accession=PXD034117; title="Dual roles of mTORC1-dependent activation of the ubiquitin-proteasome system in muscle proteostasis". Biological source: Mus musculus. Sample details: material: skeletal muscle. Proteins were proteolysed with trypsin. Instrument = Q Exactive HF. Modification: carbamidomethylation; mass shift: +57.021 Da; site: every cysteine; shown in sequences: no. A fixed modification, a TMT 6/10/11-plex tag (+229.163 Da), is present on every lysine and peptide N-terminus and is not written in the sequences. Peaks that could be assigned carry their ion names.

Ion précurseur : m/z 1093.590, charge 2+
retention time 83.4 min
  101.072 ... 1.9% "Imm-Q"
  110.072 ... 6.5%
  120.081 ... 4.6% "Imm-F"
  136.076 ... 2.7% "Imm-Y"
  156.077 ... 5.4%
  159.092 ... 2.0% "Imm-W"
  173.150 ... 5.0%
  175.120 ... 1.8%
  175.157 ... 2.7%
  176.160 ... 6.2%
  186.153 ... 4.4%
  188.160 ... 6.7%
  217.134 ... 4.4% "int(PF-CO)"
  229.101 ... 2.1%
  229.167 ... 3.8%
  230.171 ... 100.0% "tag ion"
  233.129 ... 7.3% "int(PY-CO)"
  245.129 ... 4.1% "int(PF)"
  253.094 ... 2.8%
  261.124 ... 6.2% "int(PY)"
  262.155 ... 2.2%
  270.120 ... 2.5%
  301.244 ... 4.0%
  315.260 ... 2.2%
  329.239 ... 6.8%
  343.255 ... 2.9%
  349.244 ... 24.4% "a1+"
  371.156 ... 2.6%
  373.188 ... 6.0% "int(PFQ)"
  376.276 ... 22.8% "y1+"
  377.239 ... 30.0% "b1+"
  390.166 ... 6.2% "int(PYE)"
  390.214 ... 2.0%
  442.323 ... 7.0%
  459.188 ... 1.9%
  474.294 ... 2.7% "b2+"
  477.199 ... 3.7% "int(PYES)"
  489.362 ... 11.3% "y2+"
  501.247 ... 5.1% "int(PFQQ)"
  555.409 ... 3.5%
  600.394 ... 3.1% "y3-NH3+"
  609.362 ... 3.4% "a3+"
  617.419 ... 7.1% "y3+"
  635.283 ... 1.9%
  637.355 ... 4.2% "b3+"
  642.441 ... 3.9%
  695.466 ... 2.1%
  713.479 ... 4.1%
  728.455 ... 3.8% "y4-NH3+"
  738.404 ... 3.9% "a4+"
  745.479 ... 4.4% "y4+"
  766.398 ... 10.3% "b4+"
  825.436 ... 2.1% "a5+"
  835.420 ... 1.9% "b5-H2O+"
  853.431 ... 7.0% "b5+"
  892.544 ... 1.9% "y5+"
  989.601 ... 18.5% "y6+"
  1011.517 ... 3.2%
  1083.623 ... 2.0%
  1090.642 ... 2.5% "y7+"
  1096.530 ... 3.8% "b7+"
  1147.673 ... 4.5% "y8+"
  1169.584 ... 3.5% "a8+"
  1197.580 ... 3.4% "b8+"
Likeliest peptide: FPYESWGTPFQQLK (high, 99%)
Modifications: only the fixed ones | Elemental formula: C100[13C]8H154N20[15N]2O26 | Theoretical neutral mass: 2185.1614 Da | Share of listed intensity explained: 77% | Taxon: Mus musculus | Precursor neutral mass: 2185.165 Da | Stretches of unproven order: none